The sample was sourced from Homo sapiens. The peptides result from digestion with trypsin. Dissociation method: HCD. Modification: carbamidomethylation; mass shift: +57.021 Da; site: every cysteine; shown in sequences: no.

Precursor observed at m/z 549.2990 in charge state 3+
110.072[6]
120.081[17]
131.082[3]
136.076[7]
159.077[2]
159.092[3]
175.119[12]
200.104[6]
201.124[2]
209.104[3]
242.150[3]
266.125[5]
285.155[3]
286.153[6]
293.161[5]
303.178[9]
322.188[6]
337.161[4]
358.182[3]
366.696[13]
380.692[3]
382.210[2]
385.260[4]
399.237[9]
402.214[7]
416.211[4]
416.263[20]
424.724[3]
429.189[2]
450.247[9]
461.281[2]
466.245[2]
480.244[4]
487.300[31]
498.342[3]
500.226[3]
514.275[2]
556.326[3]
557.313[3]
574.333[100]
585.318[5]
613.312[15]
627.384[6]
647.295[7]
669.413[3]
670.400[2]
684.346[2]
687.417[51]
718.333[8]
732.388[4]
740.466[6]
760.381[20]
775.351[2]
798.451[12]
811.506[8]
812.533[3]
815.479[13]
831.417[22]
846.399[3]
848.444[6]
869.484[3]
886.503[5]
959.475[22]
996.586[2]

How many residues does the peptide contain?
Residues: 14.

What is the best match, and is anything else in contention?
IAHQYFAQLSALQR, 99%

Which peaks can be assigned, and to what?
y1 (175.119); y2 (303.178); y3 (416.263); y4 (487.300); y5 (574.333); y6 (687.417); y7 (815.479); b3 (322.188); b4 (450.247); b5 (613.312); b6 (760.381); b6²⁺ (380.692); b7 (831.417); b7²⁺ (416.211); b8 (959.475); b8²⁺ (480.244); y2-NH3 (286.153); y3-NH3 (399.237); y5-H2O (556.326); y6-H2O (669.413); y7-NH3 (798.451); y8-NH3 (869.484); a5 (585.318); a6 (732.388); internal SA-CO (131.082); internal SA (159.077); internal AQ (200.104); internal LS (201.124); internal AH (209.104); internal QL (242.150); internal HQ (266.125); internal AHQ (337.161); internal HQY (429.189); internal AHQY (500.226); imm H (110.072); imm F (120.081); imm Y (136.076)